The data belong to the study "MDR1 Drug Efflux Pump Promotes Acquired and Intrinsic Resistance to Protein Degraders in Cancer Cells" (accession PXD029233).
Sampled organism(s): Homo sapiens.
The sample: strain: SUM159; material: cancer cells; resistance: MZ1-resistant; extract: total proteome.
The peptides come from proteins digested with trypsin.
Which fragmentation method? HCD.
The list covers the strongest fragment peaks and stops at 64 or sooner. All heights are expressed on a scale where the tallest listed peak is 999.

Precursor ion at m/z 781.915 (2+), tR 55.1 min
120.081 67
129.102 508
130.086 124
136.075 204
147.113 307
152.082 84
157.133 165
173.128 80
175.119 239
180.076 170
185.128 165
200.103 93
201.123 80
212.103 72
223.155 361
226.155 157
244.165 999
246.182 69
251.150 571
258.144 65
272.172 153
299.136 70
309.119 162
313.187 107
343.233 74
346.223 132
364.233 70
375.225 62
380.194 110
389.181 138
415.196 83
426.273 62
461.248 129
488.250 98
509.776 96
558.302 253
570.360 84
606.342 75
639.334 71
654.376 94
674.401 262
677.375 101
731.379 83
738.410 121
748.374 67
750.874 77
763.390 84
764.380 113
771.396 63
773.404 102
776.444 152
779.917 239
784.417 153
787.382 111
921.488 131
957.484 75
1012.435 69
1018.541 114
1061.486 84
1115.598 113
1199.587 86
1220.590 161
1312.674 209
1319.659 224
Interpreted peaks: 147.11 = y1+, 244.17 = y2+, 343.23 = y3+, 787.38 = y7+, 957.48 = y9+, 1199.59 = y11+, 1312.67 = y12+, 251.15 = b2+, 364.23 = b3+, 606.34 = b5+, 677.38 = b6+, 776.44 = b7+, 1220.59 = b11+, 1319.66 = b12+, 129.10 = y1-H2O+, 130.09 = y1-NH3+, 226.16 = y2-H2O+, 346.22 = b3-H2O+, 461.25 = b4-NH3+, 223.16 = a2+, 773.40 = p-NH3++, 200.10 = int QA
Proposed peptides:
1. HLLNQAVGEEEVPK - near certain
Mods: none
Chemical formula: C68H111N19O23
Intensity explained: 50%
Bond coverage: 8 of 13
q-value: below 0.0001
Neutral mass: 1561.815 Da